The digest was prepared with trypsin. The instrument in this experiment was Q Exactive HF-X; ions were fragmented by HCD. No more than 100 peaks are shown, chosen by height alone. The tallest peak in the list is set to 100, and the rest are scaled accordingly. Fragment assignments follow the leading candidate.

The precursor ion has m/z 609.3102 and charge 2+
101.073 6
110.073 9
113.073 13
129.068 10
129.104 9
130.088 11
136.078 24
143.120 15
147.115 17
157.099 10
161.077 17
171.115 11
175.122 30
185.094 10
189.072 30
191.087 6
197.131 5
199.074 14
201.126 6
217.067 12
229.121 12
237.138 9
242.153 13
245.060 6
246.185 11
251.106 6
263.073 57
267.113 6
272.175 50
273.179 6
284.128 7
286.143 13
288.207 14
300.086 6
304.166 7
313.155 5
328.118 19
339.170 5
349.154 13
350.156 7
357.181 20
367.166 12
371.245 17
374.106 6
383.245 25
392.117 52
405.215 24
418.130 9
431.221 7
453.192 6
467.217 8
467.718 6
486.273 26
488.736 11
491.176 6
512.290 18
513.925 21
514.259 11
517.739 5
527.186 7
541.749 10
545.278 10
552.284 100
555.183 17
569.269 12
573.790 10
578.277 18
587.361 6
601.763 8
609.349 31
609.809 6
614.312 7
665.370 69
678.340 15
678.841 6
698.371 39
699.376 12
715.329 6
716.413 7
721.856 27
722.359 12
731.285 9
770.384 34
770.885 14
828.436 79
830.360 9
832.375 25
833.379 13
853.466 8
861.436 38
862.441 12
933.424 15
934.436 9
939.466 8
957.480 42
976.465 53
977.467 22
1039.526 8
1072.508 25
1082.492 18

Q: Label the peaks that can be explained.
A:
ion	m/z
y7	976.465
y5	698.371
y6	861.436
y3	383.245
Imm-Y	136.078
y7 13C	977.467
b4	357.181
y4	512.290
y1	147.115
internal GLD	286.143
b3	242.153
y6 13C	862.441
y5 13C	699.376
y1-NH3	130.088
y2	246.185
y7^2	488.736
y9^2	573.790
y8^2	545.278
b2	129.068
Imm-H	110.073
y1-H2O	129.104
y6^2	431.221
a2	101.073
internal WEH	453.192
b4-H2O	339.170

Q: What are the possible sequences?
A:
* AGLDYWEHVK (0.99)
Probable second peptide in the scan: M[Oxidation]DEYIFTER (2+), giving y1 175.122, b2 263.073, y2 304.166, b3 392.117, y3 405.215, y4 552.284, b4 555.183, y5 665.370, y6 828.436, y7 957.480, y8 1072.508